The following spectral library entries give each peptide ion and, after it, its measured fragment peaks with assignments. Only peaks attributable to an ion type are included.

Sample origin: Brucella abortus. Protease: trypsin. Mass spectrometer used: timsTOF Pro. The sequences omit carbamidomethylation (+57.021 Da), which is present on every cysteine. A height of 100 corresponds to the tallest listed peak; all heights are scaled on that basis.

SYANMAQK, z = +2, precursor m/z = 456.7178
223.110	17	a2+
257.163	5	y2-H2O+
258.144	3	y2-NH3+
275.173	5	y2+
304.127	2	b3-H2O+
317.127	8	internal ANM
346.209	16	y3+
404.687	4	y7-NH3++
477.251	9	y4+
549.207	4	b5-H2O+
591.291	23	y5+
645.307	5	y6-NH3+
662.329	100	y6+
825.393	3	y7+
Assignment confidence: 0.99

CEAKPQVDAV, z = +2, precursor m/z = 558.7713
262.085	27	a2+
290.081	31	b2+
325.189	21	internal PQV
361.117	10	b3+
440.212	16	internal PQVD
455.713	13	b8-H2O++
472.190	14	b4-NH3+
489.213	21	b4+
491.228	17	b9-H2O++
611.308	10	y6-NH3+
628.330	51	y6+
714.322	10	b6+
813.388	93	b7+
928.422	100	b8+
Assignment confidence: 0.99

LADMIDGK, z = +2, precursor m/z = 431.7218
204.133	11	y2+
247.072	12	internal DM
300.154	10	b3+
301.151	6	y3-H2O+
302.137	5	y3-NH3+
318.109	14	internal ADM
319.163	51	y3+
366.172	5	y7-H2O++
413.185	6	b4-H2O+
417.179	6	internal MIDG
475.186	5	internal DMID
563.281	43	y5+
661.285	12	y6-NH3+
678.307	70	y6+
749.352	100	y7+
Assignment confidence: 0.99

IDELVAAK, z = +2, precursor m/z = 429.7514
289.184	11	y3+
330.166	12	a3+
340.152	4	b3-H2O+
342.202	15	internal ELV
358.160	32	b3+
388.256	19	y4+
457.229	25	internal DELV
501.343	19	y5+
612.368	11	y6-H2O+
630.383	48	y6+
727.393	5	y7-H2O+
745.406	100	y7+
Assignment confidence: 0.99